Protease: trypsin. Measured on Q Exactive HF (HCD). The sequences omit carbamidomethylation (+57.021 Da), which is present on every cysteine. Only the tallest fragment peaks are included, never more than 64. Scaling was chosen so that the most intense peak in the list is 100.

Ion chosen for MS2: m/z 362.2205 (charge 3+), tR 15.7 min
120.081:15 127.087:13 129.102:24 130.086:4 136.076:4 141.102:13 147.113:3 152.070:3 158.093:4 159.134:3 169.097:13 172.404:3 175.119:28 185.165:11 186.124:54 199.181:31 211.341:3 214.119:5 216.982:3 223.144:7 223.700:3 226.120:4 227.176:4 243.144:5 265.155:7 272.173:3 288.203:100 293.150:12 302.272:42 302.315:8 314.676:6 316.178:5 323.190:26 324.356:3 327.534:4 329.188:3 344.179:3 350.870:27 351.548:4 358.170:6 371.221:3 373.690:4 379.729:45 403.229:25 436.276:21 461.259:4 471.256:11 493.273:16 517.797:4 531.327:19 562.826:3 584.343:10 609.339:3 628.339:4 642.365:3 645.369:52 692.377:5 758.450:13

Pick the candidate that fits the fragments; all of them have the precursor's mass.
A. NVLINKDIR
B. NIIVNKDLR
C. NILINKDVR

(A)

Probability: 99%
Identified fragments: 158.09 y1-NH3; 175.12 y1; 186.12 a2; 199.18 internal-LI-CO; 214.12 b2; 227.18 internal-LI; 243.14 internal-NK; 288.20 y2; 314.68 y5-NH3++; 323.19 y5++; 358.17 internal-NKD; 371.22 y6-NH3++; 379.73 y6++; 403.23 y3; 436.28 y7++; 471.26 internal-INKD; 531.33 y4; 628.34 y5-NH3; 645.37 y5; 758.45 y6